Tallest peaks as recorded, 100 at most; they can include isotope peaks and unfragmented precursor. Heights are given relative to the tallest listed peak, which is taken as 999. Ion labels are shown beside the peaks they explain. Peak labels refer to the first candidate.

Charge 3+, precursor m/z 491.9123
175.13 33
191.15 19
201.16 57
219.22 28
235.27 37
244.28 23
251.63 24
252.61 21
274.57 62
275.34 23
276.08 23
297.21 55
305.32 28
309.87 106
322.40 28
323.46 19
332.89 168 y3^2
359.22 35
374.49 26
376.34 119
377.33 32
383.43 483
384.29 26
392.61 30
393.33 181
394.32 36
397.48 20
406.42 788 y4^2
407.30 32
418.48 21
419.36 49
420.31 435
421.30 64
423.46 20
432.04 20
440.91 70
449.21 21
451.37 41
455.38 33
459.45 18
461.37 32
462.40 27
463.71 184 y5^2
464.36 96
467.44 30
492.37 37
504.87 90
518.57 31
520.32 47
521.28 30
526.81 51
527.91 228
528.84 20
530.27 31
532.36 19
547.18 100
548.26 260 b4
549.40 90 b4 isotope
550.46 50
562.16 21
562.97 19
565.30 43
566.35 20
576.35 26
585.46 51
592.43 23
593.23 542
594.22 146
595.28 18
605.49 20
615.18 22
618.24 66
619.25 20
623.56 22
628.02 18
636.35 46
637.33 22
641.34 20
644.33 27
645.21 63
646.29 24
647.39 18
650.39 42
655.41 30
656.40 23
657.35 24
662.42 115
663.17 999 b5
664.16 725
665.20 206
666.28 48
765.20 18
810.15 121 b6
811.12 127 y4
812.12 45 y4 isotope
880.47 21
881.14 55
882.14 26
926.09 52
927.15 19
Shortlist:
1. [Acetyl]-MNIM[Oxidation]DFNVK[iTRAQ8plex]	50%
2. [Acetyl]-M[Oxidation]NIMDFNVK[iTRAQ8plex]	20%
3. something unlisted	30%

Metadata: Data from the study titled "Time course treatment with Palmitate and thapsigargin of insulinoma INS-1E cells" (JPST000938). The sample was taken from Rattus rattus. Sample conditions: material: INS-1E insulinoma cells; strain: INS-1E. Proteins were subjected to digestion with trypsin. MS2 spectra: CID, acquired on LTQ Orbitrap Velos. Low-resolution MS/MS; allow 0.5 m/z on fragment masses.